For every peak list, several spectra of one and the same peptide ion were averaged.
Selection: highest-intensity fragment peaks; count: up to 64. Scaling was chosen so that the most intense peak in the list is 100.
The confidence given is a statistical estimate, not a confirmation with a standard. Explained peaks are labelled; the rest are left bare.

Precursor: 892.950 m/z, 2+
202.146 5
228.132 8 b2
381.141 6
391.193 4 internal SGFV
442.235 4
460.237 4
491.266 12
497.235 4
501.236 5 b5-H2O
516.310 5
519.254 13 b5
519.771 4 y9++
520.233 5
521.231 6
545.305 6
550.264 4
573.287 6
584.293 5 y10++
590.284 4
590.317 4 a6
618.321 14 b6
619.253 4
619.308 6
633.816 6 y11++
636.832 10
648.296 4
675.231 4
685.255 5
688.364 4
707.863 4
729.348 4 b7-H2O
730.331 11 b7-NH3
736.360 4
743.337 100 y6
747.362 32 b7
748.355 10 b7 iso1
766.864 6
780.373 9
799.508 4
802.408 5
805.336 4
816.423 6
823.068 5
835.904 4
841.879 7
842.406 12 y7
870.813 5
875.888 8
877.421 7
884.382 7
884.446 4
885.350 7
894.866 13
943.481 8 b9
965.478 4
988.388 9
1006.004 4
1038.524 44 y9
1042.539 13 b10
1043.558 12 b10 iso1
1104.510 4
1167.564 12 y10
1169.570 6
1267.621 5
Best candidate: NISGFVEPVVPDNQNR, 90%
Modifications: none
Intensity explained: 56%
Bond coverage: 6 of 15

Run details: Taxon: Zea mays. These are CID spectra.